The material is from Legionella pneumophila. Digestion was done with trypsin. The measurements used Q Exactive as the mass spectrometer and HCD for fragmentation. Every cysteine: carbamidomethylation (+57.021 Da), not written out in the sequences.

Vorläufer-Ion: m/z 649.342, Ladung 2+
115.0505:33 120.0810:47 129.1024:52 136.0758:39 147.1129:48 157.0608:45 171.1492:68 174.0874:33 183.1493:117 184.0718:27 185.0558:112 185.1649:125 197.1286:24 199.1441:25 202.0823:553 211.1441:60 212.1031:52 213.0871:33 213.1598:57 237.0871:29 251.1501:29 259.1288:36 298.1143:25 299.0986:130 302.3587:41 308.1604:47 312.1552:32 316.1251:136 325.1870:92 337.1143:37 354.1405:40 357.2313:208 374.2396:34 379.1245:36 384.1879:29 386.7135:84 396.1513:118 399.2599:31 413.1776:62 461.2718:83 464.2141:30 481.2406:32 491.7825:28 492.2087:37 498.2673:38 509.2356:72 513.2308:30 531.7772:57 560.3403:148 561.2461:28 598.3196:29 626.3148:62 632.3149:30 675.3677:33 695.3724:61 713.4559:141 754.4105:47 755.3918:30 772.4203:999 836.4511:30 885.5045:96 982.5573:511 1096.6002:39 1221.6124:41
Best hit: SNNPLPDVSNLK (confidence 99%)
Modifications: none; Theoretical neutral mass: 1296.6674 Da; Bond coverage: 9 of 11; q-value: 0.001; Neutral mass: 1296.669 Da
Peak labels: 772.4203 = y7 | 202.0823 = b2 | 982.5573 = y9 | 560.3403 = y5 | 316.1251 = b3 | 299.0986 = b3-NH3 | 396.1513 = b4-NH3 | 183.1493 = int PL-CO | 185.0558 = b2-NH3 | 885.5045 = y8 | 325.1870 = int NPL | 386.7135 = y7(2+) | 461.2718 = y4 | 509.2356 = b5-NH3 | 413.1776 = b4 | 626.3148 = int PDVSNL | 211.1441 = int PL | 129.1024 = y1-H2O | 212.1031 = int NP | 147.1129 = y1 | 754.4105 = y7-H2O | 1096.6002 = y10 | 374.2396 = y3 | 675.3677 = y6 | 213.0871 = int PD | 174.0874 = a2 | 312.1552 = int PDV | 513.2308 = int PDVSN | 755.3918 = y7-NH3 | 491.7825 = y9(2+) | 184.0718 = b2-H2O | 298.1143 = b3-H2O